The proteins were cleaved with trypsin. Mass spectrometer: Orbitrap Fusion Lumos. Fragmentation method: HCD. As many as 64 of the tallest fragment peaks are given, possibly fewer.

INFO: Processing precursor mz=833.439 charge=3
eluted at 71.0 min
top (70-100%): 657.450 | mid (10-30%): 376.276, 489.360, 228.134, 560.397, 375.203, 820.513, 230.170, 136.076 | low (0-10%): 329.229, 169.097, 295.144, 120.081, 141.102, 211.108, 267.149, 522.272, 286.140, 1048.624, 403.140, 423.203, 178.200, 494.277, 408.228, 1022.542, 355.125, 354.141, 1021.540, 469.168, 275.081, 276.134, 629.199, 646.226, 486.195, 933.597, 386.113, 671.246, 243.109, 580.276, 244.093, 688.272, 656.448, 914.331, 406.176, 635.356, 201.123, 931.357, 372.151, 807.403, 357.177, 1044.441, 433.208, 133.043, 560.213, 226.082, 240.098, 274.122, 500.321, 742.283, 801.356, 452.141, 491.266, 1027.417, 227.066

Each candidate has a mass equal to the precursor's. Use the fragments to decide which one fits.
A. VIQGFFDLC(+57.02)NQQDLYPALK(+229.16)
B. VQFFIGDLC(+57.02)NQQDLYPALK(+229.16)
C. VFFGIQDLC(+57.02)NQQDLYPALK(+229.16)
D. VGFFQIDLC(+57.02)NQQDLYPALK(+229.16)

VQFFIGDLC(+57.02)NQQDLYPALK(+229.16), listed as B. Count of matched b and y ions: 9 for A, 13 for B, 9 for C and 9 for D.

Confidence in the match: near certain
Fragment matches: 376.276 y1; 489.360 y2; 560.397 y3; 657.450 y4; 329.229 y4^2+; 820.513 y5; 933.597 y6; 1048.624 y7; 228.134 b2; 375.203 b3; 522.272 b4; 635.356 b5; 807.403 b7; 211.108 b2-NH3; 494.277 a4; 141.102 PA-CO internal; 169.097 PA internal; 243.109 NQ internal; 244.093 QD internal; 267.149 FF-CO internal; 274.122 LC(+57.02) internal; 275.081 C(+57.02)N internal; 276.134 QF internal; 286.140 IGD internal; 295.144 FF internal; 357.177 QDL internal; 372.151 QQD internal; 403.140 C(+57.02)NQ internal; 408.228 FFI internal; 423.203 QFF internal; 433.208 FIGD internal; 486.195 NQQD internal; 120.081 imm F; 133.043 imm C(cam); 136.076 imm Y; 230.170 whole tag